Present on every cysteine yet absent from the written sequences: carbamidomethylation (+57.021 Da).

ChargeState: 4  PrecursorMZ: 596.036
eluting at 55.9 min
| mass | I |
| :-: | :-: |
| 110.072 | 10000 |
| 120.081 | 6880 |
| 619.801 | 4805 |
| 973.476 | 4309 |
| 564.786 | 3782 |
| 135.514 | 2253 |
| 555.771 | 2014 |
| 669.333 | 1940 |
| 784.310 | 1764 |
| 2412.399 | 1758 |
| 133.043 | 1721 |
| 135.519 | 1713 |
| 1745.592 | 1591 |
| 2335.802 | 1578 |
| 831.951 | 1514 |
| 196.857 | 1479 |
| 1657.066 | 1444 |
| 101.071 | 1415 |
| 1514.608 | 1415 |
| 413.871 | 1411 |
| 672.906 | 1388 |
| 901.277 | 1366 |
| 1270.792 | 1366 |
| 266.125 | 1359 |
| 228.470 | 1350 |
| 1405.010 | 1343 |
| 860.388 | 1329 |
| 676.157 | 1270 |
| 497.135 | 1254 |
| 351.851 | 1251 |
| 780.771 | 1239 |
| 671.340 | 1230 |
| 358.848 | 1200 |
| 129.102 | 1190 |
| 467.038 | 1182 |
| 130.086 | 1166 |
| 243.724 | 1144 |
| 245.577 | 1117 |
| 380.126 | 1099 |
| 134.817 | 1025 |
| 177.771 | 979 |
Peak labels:
784.310 → y7
860.388 → b7
973.476 → b8 +L
555.771 → b9++ +H
619.801 → b10++ +Q
669.333 → b11++ +V
129.102 → y1-H2O
130.086 → y1-NH3
133.043 → a1
266.125 → int HQ
101.071 → imm(Q)
110.072 → imm(H)
120.081 → imm(F)
Peptide call: CLDRSEVLHQVFISTCDSSK
Chance of being right: 0.90
PTMs: only the fixed ones
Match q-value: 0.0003
Protein: N-acetylgalactosaminyltransferase 7 (Galnt7, Q80VA0)

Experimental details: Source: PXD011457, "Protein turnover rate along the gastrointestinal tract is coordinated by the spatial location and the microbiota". The sample analysed here came from Mus musculus. Conditions of this sample: fraction: SAX fraction pH 3. Protease for the digest: trypsin. Fragmentation type: HCD.